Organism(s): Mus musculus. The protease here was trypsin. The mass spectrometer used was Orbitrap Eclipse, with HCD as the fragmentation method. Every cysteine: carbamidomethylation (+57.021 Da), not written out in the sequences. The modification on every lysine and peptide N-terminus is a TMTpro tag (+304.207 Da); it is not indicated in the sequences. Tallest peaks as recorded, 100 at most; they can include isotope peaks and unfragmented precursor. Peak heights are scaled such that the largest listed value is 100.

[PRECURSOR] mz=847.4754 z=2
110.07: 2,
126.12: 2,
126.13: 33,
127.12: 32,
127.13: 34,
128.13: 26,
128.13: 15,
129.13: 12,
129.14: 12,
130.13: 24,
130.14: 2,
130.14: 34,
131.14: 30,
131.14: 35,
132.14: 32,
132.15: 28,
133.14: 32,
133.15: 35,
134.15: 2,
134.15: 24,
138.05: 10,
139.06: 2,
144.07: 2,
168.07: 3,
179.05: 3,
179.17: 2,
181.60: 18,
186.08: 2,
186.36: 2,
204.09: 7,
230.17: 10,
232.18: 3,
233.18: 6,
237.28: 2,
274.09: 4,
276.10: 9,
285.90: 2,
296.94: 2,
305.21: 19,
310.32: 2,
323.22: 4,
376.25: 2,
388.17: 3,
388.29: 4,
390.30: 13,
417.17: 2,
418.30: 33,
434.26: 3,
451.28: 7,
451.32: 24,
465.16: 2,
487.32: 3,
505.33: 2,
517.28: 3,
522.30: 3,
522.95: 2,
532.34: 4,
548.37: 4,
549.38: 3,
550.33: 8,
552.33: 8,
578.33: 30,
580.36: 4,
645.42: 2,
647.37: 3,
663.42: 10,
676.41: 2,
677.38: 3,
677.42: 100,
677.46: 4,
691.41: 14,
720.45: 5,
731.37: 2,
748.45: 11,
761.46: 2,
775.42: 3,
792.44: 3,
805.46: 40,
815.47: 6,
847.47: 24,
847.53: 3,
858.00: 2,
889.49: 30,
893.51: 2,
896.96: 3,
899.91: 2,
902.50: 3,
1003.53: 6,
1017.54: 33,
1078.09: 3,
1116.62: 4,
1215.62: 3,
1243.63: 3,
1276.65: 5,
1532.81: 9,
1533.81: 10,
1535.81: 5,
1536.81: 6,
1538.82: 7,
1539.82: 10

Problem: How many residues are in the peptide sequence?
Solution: It has 9 residues.

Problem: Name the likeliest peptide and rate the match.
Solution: ICINPDPEK
ID confidence: 99%
Lower-ranked matches: none found

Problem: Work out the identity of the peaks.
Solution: 451.32 y1, 580.36 y2, 677.42 y3, 792.44 y4, 889.49 y5, 1003.53 y6, 1116.62 y7, 1276.65 y8, 418.30 b1, 578.33 b2, 691.41 b3, 805.46 b4, 902.50 b5, 1017.54 b6, 1243.63 b8, 775.42 y4-17, 390.30 a1, 550.33 a2, 663.42 a3, 847.47 parent^2+, 388.17 internal-CIN, 305.21 intact tag, 126.12 reporter ion, 126.13 reporter ion, 127.12 reporter ion, 127.13 reporter ion, 128.13 reporter ion, 128.13 reporter ion, 129.13 reporter ion, 129.14 reporter ion, 130.13 reporter ion, 130.14 reporter ion, 130.14 reporter ion, 131.14 reporter ion, 131.14 reporter ion, 132.14 reporter ion, 132.15 reporter ion, 133.14 reporter ion, 133.15 reporter ion, 134.15 reporter ion, 134.15 reporter ion

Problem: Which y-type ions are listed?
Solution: y1, y2, y3, y4, y5, y6, y7 and y8.

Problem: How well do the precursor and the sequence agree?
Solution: The computed m/z is 847.4756; the error is therefore -0.2 ppm.